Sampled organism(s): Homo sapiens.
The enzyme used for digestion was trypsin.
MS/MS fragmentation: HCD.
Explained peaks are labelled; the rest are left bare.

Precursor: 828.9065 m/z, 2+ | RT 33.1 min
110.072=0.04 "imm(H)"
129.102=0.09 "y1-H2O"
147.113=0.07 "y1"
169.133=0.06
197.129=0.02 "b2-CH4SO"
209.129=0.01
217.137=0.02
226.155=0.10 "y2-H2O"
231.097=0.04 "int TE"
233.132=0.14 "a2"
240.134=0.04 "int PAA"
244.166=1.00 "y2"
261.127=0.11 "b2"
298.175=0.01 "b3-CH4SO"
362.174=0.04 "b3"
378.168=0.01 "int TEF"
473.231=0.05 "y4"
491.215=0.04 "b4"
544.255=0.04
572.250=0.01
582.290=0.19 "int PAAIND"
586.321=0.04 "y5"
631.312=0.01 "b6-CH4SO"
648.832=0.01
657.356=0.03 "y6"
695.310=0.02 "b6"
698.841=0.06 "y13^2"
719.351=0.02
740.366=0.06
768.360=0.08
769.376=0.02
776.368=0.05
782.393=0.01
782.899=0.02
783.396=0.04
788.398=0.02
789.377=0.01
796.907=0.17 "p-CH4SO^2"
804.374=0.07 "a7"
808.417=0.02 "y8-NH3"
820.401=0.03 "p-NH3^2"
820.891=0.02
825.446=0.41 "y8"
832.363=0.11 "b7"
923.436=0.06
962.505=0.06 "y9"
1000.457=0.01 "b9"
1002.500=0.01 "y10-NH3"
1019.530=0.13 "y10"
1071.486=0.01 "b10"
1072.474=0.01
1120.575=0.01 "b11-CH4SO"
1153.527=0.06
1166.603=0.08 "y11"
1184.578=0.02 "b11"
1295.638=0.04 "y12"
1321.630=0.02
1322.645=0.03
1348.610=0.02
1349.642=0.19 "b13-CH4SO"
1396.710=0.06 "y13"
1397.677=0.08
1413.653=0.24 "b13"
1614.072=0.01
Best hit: M(+15.99)ITEFGHPAAINDPK
Confidence: secure, 99%
Modifications: oxidation on M1 | Molecular formula: C73H113N19O23S | Error: +0.4 ppm | Matched intensity: 83% | Bonds covered: 11 of 14 | From protein: WD repeat-containing protein WRAP73 (WRAP73, Q9P2S5) | Protein's organism: Homo sapiens | Precursor neutral mass: 1655.798 Da | Residues the ladder does not order: M1-I2, P8-A9, N12-D13